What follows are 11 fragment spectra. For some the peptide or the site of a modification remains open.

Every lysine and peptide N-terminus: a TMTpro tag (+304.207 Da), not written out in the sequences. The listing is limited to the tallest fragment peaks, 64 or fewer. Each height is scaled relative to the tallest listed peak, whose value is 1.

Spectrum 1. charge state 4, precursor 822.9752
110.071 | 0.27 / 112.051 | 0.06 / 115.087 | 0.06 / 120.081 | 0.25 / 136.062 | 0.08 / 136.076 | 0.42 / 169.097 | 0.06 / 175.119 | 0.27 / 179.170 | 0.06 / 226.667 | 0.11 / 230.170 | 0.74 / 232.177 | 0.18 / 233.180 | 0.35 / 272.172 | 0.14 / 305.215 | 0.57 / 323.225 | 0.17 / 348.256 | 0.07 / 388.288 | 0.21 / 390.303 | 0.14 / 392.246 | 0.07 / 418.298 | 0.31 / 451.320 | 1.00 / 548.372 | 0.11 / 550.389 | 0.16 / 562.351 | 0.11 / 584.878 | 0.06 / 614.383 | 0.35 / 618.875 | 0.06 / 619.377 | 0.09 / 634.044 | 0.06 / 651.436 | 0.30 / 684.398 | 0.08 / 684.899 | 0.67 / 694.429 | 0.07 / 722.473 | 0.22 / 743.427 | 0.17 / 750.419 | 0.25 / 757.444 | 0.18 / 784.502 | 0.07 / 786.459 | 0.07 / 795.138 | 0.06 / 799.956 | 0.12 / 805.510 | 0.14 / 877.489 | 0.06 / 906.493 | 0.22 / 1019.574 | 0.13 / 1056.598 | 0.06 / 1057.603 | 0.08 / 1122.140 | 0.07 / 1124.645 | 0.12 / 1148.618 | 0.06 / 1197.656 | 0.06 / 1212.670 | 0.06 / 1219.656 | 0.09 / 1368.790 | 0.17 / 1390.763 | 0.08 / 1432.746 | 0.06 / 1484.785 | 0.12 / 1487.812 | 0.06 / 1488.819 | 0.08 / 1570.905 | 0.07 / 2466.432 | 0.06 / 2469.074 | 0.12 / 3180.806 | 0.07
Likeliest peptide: IGSKENTKEGLAELYEYK
Match confidence: confident, 99%
Close rivals: -
Chemical formula: C124[13C]28H246N26[15N]8O44
Theoretical neutral mass: 3287.8759 Da
Precursor mass error: -1.3 ppm
Bond coverage: 11 of 17
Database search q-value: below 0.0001
Measured neutral mass: 3287.872 Da
Ions assigned: y1 451.320; y2 614.383; y3 743.427; y4 906.493; y5 1019.574; y6 1148.618; y7 1219.656; b1 418.298; b3 562.351; b6++ 619.377; b9+++ 634.044; b13+++ 757.444; b14+++ 795.138; a1 390.303; Imm-Y 136.076; whole tag 305.215

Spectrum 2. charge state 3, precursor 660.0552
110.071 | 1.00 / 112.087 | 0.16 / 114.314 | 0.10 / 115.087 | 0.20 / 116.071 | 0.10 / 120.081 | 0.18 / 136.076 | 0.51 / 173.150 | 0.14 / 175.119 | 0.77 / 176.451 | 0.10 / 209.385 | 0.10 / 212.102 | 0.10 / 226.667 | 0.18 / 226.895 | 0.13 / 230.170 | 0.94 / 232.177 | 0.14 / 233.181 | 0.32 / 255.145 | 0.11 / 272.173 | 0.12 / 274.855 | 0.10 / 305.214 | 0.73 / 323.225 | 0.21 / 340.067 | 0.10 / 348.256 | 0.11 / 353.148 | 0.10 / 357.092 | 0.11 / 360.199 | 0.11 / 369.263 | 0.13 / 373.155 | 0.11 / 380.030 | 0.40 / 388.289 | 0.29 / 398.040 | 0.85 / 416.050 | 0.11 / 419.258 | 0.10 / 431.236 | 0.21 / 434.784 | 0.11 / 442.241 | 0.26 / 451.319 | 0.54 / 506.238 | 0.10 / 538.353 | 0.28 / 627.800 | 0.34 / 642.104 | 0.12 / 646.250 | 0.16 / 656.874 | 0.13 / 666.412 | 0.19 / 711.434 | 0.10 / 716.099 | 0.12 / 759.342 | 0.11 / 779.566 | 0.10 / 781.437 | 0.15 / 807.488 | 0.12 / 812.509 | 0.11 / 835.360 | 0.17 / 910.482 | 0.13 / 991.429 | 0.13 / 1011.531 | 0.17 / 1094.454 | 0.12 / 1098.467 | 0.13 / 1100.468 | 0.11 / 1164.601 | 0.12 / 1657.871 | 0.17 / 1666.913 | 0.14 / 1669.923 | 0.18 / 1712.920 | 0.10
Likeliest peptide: KMVTEDQSK
Match confidence: probable, 90%
Close rivals: -
Chemical formula: C67[13C]21H151N15[15N]6O26S
Theoretical neutral mass: 1977.1386 Da
Precursor mass error: +2.6 ppm
Bond coverage: 8 of 8
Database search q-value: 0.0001
Measured neutral mass: 1977.144 Da
Ions assigned: y1 451.319; y2 538.353; y3 666.412; y4 781.437; y5 910.482; y6 1011.531; b1++ 369.263; b2++ 434.784; b6++ 656.874; whole tag 305.214

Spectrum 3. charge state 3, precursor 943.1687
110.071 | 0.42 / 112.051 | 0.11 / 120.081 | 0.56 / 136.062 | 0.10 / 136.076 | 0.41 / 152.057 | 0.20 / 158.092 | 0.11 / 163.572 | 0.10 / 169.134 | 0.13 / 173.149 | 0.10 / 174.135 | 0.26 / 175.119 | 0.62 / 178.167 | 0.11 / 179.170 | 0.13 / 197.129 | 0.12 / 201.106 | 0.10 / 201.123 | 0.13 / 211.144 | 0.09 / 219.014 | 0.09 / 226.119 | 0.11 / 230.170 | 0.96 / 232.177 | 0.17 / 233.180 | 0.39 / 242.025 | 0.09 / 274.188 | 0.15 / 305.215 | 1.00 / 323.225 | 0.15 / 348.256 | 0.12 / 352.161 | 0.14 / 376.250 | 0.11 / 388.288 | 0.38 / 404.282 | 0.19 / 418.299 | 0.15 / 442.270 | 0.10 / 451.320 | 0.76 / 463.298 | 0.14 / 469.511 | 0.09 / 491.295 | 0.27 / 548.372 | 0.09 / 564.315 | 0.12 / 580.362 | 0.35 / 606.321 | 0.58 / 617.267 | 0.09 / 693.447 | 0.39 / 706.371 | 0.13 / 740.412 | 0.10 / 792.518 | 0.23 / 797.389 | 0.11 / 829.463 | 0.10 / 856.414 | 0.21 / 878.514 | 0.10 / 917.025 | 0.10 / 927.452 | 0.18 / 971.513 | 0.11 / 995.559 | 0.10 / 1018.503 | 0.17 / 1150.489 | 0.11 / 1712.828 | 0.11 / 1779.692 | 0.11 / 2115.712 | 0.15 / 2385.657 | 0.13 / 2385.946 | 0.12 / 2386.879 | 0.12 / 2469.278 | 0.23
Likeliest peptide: WDYSATEEGMKEVLEK
Match confidence: confident, 99%
Close rivals: -
Chemical formula: C108[13C]21H202N22[15N]6O39S
Theoretical neutral mass: 2826.4931 Da
Precursor mass error: -3.1 ppm
Bond coverage: 8 of 15
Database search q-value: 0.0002
Measured neutral mass: 2826.484 Da
Ions assigned: y1 451.320; y2 580.362; y3 693.447; y4 792.518; b1 491.295; b2 606.321; b4 856.414; b5 927.452; b12++ 1018.503; a1 463.298; Imm-Y 136.076; whole tag 305.215

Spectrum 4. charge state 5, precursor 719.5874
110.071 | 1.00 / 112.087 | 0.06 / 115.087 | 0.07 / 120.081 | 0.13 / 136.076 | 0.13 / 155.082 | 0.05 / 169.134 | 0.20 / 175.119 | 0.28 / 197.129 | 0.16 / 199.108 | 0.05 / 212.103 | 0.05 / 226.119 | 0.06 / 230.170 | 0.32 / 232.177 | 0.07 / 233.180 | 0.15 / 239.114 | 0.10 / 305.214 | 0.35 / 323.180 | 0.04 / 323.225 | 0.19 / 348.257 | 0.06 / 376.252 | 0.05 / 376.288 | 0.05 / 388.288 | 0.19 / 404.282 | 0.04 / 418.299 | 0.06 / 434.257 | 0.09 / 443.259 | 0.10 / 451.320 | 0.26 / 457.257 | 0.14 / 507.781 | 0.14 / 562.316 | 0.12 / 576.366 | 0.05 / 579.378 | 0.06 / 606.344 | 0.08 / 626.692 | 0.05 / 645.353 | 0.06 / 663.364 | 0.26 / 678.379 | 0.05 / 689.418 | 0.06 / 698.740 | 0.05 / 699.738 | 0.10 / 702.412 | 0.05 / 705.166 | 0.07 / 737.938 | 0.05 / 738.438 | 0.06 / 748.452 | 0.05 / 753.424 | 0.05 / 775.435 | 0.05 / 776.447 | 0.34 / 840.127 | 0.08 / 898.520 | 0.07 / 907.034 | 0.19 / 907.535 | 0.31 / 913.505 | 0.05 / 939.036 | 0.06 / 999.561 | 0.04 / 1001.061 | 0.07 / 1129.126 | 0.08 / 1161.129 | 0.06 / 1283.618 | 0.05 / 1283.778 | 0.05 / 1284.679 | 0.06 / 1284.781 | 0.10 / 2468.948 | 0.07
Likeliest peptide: EQTLHTPVM[+15.9949]MQTPQLTSTIM[+15.9949]REPKR
Match confidence: possible, 45%
Close rivals: EQTLHTPVMM[+15.9949]QTPQLTSTIM[+15.9949]REPKR - possible, 40%
The site of the modification is ambiguous.
Measured neutral mass: 3592.901 Da
Ions assigned (best match): y1 175.119; y13++ 939.036; b1 434.257; b2 562.316; b3 663.364; b4 776.447; b5 913.505; b5++ 457.257; b6++ 507.781; y13-CH4SO++ 907.034; b3-H2O 645.353; a4 748.452; Imm-H 110.071; Imm-R-NH3 112.087; whole tag 305.214; y13-CH4SO++ isotope 907.535

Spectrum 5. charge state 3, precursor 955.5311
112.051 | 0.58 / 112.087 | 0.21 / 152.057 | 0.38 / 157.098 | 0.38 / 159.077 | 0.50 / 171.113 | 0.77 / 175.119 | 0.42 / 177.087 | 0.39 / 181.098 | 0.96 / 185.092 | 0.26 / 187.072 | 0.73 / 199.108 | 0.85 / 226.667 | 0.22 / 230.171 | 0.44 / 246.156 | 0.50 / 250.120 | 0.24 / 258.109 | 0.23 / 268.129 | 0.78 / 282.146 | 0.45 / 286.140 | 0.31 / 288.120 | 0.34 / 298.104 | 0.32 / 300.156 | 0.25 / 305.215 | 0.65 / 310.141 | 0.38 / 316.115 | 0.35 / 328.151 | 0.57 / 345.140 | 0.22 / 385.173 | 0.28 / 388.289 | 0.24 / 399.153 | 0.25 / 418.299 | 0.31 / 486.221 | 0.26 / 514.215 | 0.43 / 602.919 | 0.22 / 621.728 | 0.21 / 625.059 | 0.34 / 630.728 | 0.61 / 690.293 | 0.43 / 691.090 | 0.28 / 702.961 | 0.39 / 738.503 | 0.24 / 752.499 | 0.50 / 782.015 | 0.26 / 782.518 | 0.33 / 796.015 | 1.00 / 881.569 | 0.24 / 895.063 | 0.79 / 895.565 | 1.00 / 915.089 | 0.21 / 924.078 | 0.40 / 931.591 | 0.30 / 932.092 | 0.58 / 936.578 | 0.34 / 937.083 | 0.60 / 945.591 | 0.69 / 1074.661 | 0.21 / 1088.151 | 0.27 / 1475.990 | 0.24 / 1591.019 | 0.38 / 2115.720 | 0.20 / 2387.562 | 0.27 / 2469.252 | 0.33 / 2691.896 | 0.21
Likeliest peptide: ITRKPVTVSPTTPTSPTEGEAS
Match confidence: probable, 90%
Close rivals: -
Chemical formula: C112[13C]14H212N28[15N]4O42
Theoretical neutral mass: 2863.5788 Da
Precursor mass error: -2.6 ppm
Bond coverage: 8 of 21
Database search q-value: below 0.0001
Measured neutral mass: 2863.571 Da
Ions assigned: y2 177.087; y7 690.293; b1 418.299; b7++ 702.961; b8++ 752.499; b9 1591.019; b9++ 796.015; b11++ 895.063; b12++ 945.591; b15++ 1088.151; y2-H2O 159.077; y3-H2O 288.120; y4-H2O 345.140; b12-H2O++ 936.578; b12-NH3++ 937.083; GEA internal 258.109; SPT-H2O internal 268.129; PTT-H2O internal 282.146; SPT internal 286.140; EGE-H2O internal 298.104; PTT internal 300.156; PTE-H2O internal 310.141; EGE internal 316.115; PTE internal 328.151; PTEG internal 385.173; PTEGE internal 514.215; Imm-R-NH3 112.087; whole tag 305.215; b11++ isotope 895.565

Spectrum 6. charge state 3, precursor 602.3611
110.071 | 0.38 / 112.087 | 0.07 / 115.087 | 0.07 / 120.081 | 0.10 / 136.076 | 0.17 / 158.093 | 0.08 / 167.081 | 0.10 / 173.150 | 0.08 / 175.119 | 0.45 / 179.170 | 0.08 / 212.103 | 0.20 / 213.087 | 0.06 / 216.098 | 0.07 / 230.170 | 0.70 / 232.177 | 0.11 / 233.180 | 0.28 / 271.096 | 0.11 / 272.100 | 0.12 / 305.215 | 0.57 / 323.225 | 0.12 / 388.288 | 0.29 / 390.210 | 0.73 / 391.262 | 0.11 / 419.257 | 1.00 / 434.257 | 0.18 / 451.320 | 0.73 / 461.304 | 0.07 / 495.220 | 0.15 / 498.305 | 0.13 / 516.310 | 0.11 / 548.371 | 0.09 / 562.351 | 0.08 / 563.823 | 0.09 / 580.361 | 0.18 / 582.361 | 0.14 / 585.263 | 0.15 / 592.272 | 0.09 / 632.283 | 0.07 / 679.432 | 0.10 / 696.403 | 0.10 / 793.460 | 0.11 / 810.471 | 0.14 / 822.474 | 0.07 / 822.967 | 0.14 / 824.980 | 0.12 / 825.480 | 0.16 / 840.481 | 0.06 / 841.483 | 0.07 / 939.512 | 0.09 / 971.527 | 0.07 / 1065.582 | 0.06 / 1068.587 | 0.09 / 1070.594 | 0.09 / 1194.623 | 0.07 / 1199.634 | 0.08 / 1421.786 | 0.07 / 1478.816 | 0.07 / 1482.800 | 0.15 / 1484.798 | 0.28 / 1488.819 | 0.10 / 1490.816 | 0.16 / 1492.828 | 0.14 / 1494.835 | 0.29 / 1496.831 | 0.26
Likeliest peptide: EKEMVEK
Match confidence: confident, 99%
Close rivals: -
Chemical formula: C61[13C]21H140N12[15N]6O23S
Theoretical neutral mass: 1804.0586 Da
Precursor mass error: +1.6 ppm
Bond coverage: 6 of 6
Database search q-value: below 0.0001
Measured neutral mass: 1804.061 Da
Ions assigned: y1 451.320; y2 580.361; y3 679.432; y4 810.471; y5 939.512; b1 434.257; b3++ 498.305; b4++ 563.823; y2-H2O 562.351; whole tag 305.215

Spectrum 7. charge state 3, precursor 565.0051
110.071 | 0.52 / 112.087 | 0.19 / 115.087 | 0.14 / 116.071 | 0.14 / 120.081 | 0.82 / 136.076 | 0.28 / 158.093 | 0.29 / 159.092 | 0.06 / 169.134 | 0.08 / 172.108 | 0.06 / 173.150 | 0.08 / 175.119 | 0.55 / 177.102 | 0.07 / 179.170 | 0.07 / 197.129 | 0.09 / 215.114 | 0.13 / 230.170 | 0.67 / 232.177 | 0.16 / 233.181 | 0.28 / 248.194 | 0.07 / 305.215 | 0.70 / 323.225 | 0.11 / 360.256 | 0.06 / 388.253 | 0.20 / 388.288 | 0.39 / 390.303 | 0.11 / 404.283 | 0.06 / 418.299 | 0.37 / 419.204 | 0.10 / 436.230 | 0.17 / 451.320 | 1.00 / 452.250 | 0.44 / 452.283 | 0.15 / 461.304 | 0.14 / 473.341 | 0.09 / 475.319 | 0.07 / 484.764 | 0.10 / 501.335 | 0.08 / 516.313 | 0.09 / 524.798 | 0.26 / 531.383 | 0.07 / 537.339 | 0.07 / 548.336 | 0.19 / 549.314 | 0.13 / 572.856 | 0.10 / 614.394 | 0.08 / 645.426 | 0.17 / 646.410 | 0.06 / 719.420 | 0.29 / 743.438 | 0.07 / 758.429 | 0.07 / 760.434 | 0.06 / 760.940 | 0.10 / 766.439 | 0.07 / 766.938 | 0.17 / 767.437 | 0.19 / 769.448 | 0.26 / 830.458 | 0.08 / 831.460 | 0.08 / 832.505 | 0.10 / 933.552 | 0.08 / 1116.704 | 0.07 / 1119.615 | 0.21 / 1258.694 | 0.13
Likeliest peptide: IRGETLGLIGFGR
Match confidence: confident, 99%
Close rivals: -
Chemical formula: C70[13C]7H130N20[15N]2O20
Theoretical neutral mass: 1692.0007 Da
Precursor mass error: -4.3 ppm
Bond coverage: 9 of 12
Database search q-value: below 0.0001
Measured neutral mass: 1691.993 Da
Ions assigned: y1 175.119; y4 436.230; y5 549.314; y7 719.420; y8 832.505; y9 933.552; y11 1119.615; b1 418.299; b7++ 516.313; b8++ 572.856; y1-NH3 158.093; y2-NH3 215.114; y4-NH3 419.204; y12-NH3 1258.694; b3-NH3 614.394; b4-NH3 743.438; a1 390.303; Imm-R-NH3 112.087; Imm-F 120.081; whole tag 305.215

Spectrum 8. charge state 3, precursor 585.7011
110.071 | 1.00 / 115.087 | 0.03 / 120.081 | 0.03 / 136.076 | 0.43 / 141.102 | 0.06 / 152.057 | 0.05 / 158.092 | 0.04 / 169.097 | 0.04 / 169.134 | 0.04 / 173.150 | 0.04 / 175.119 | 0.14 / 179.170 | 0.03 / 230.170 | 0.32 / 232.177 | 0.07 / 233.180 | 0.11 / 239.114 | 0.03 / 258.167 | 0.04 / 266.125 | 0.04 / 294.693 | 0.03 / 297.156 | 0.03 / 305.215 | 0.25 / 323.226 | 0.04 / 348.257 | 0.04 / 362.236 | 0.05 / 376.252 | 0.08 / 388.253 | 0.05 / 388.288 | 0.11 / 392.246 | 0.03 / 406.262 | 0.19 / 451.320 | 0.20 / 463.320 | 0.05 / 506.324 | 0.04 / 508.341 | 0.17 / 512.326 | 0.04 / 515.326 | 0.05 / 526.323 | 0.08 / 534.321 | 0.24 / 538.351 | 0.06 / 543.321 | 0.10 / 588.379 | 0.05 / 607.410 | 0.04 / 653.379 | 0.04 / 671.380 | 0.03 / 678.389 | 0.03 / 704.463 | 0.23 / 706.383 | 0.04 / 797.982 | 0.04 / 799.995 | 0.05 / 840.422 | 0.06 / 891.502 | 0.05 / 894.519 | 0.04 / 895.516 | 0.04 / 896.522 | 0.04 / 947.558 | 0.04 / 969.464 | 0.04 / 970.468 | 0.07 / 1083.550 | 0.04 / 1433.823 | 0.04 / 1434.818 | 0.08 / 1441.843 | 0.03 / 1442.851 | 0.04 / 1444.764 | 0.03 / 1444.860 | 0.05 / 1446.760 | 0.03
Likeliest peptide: AKNEPVGK
Match confidence: confident, 99%
Close rivals: -
Chemical formula: C60[13C]21H138N14[15N]6O21
Theoretical neutral mass: 1754.0872 Da
Precursor mass error: -3.3 ppm
Bond coverage: 5 of 7
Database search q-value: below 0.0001
Measured neutral mass: 1754.081 Da
Ions assigned: y1 451.320; y2 508.341; y3 607.410; y4 704.463; b1 376.252; b4++ 526.323; a1 348.257; whole tag 305.215

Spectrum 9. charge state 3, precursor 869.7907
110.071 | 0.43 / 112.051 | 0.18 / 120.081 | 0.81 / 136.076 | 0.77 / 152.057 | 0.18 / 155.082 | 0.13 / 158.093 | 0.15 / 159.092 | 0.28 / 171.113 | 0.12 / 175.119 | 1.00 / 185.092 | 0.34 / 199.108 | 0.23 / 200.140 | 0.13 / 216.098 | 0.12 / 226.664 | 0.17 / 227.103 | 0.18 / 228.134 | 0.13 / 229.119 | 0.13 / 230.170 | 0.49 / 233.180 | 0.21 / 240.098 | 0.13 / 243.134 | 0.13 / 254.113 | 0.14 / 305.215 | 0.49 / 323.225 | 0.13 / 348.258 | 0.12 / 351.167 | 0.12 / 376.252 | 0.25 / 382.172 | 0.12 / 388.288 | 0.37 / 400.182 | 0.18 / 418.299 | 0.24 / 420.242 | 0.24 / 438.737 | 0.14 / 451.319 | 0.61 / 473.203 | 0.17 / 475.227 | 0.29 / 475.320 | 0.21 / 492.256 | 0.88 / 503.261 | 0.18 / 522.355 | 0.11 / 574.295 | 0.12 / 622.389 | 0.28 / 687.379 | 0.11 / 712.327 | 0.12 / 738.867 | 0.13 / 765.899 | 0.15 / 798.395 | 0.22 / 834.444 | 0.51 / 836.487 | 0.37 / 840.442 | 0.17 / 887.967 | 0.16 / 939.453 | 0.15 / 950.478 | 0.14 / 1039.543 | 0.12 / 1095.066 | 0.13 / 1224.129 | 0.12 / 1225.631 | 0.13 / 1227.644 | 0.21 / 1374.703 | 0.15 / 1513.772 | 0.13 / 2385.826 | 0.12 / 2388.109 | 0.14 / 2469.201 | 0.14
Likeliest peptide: DGSYAWEIKDFLVGQDR
Match confidence: probable, 90%
Close rivals: -
Chemical formula: C106[13C]14H181N25[15N]4O35
Theoretical neutral mass: 2606.3626 Da
Precursor mass error: -4.7 ppm
Bond coverage: 7 of 16
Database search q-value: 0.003
Measured neutral mass: 2606.350 Da
Ions assigned: y1 175.119; y4 475.227; y5 574.295; y6 687.379; y7 834.444; b1 420.242; b5 798.395; y1-NH3 158.093; VGQD internal 400.182; Imm-F 120.081; Imm-Y 136.076; Imm-W 159.092; whole tag 305.215

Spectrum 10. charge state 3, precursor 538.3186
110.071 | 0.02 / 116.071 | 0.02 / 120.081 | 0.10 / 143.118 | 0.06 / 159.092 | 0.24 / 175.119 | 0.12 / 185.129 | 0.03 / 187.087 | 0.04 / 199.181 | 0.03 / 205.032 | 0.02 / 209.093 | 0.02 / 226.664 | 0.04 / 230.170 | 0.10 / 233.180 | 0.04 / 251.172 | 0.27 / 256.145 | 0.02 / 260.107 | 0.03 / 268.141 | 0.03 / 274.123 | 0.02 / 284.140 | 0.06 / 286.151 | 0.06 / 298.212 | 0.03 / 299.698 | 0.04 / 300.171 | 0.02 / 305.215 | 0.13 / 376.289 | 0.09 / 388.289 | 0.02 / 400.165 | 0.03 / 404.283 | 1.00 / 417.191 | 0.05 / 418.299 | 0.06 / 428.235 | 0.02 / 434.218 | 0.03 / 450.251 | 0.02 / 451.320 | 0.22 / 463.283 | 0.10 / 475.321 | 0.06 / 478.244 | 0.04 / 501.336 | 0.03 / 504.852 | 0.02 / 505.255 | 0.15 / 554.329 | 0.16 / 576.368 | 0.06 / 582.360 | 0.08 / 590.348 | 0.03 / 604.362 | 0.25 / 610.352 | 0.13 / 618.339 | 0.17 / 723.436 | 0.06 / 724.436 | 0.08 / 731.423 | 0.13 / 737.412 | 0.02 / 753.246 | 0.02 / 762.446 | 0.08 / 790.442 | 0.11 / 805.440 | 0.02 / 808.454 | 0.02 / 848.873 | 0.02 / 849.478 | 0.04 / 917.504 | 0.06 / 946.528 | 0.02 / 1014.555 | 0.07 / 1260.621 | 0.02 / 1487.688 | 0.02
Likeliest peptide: LGEWVGLCK
Match confidence: confident, 99%
Close rivals: -
Chemical formula: C62[13C]14H123N13[15N]4O18S
Theoretical neutral mass: 1611.9304 Da
Precursor mass error: +2.2 ppm
Bond coverage: 8 of 8
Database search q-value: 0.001
Measured neutral mass: 1611.934 Da
Ions assigned: y1 451.320; y2 554.329; y4 724.436; b1 418.299; b2 475.321; b3 604.362; b4 790.442; b6 946.528; a3 576.368; a4 762.446; GLC internal 274.123; Imm-W 159.092; whole tag 305.215
Probably mixed in: VPPPWLIAMQR, charge 3, m/z 537.98; its peaks: y1 175.119; y3 434.218; b2 501.336; y4 505.255; y5 618.339; y6 731.423; y7 917.504; y8 1014.555

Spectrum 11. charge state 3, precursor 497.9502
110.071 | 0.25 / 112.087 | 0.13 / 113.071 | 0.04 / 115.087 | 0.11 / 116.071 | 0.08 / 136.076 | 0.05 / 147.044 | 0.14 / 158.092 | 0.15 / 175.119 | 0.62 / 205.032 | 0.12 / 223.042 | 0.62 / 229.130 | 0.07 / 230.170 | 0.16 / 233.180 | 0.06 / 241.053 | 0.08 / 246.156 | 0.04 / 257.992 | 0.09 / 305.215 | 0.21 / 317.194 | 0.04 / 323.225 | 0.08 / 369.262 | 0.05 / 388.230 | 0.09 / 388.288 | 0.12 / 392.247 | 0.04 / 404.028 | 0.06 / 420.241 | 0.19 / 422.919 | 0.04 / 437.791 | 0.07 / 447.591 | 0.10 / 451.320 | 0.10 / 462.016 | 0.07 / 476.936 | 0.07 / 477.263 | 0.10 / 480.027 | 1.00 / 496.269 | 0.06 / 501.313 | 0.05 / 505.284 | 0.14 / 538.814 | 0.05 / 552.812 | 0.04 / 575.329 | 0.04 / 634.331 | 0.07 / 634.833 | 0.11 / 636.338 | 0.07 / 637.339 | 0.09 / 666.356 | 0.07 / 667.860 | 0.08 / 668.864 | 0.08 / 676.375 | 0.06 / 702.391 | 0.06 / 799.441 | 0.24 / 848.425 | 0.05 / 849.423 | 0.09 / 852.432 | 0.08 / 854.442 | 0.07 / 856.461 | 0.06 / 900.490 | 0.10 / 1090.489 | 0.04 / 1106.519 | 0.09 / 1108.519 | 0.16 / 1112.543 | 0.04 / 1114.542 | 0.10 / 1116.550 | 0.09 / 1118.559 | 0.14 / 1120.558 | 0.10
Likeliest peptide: MRTPSNLAAAR
Match confidence: confident, 99%
Close rivals: -
Chemical formula: C56[13C]7H111N19[15N]2O18S
Theoretical neutral mass: 1490.8312 Da
Precursor mass error: -1.6 ppm
Bond coverage: 8 of 10
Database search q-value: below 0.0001
Measured neutral mass: 1490.829 Da
Ions assigned: y1 175.119; y2 246.156; y3 317.194; y4 388.230; y5 501.313; y7 702.391; y8 799.441; y9 900.490; b6++ 496.269; b7++ 552.812; y1-NH3 158.092; y2-NH3 229.130; b2-NH3 575.329; b3-NH3 676.375; Imm-R-NH3 112.087; whole tag 305.215

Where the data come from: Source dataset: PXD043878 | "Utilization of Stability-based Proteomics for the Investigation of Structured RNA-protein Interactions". Sample origin: Homo sapiens. Experimental condition: strain: LNCaP; material: nuclear lysate. Cleavage enzyme: trypsin. Note that the data were acquired on Orbitrap Exploris 480 with HCD fragmentation.